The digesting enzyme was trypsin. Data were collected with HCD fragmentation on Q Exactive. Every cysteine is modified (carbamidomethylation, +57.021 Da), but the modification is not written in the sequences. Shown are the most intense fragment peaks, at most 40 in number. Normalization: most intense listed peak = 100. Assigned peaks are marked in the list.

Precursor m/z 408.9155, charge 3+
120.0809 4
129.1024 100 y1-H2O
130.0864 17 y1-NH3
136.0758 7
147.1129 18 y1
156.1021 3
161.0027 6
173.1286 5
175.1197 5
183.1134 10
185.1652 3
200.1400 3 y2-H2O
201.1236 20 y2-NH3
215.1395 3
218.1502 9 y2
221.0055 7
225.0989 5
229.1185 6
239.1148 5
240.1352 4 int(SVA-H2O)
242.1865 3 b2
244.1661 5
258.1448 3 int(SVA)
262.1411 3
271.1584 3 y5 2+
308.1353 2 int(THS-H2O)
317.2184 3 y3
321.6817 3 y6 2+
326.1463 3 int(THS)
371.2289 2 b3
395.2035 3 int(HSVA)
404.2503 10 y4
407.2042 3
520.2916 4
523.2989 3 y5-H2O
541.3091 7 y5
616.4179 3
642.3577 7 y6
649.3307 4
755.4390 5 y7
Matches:
#1 LKEVLTHSVAK - very high
Mods: none; Chemical formula: C55H97N15O16; Intensity explained: 72%; Cleavages seen: 9 of 10; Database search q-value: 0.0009; Residues the ladder does not order: L1-K2